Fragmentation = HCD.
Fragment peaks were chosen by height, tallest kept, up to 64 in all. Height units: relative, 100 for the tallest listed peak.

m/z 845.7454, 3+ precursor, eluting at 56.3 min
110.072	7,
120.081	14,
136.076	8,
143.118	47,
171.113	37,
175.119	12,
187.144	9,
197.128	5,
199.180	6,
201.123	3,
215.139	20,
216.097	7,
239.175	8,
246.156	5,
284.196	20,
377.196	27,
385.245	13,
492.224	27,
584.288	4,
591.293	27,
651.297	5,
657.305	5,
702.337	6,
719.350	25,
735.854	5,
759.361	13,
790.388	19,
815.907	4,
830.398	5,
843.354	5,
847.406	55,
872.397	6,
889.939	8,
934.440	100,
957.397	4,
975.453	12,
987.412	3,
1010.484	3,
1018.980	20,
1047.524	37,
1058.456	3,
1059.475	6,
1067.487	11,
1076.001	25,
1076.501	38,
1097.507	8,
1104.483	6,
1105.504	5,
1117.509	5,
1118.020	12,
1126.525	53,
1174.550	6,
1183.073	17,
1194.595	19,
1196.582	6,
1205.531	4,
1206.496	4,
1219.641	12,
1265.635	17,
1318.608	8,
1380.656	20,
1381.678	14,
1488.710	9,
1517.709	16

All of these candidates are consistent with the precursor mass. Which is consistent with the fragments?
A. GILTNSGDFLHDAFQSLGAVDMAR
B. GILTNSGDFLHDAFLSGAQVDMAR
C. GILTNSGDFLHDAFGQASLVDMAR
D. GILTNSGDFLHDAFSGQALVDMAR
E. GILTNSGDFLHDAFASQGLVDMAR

It is B, GILTNSGDFLHDAFLSGAQVDMAR. Per candidate, the matched b and y ions number 22 for A, 25 for B, 21 for C, 21 for D and 21 for E.

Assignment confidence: confident
Fragment ions:
110.07  H immonium
120.08  F immonium
143.12  a2
171.11  b2
175.12  y1
187.14  int(LT-28)
197.13  int(LT-18)
201.12  int(LS)
215.14  int(LT)
216.10  int(TN)
246.16  y2
284.20  b3
377.20  y3
385.25  b4
492.22  y4
591.29  y5
719.35  y6
735.85  b14-18(2+)
759.36  y14(2+)
790.39  y7
815.91  y15(2+)
847.41  y8
934.44  y9
975.45  y18(2+)
1018.98  y19(2+)
1047.52  y10
1067.49  y20-17(2+)
1076.00  y20(2+)
1076.50  y20(2+)+i
1117.51  y21-18(2+)
1118.02  y21-17(2+)
1126.53  y21(2+)
1174.55  y22-17(2+)
1183.07  y22(2+)
1194.60  y11
1265.64  y12
1380.66  y13
1488.71  b14
1517.71  y14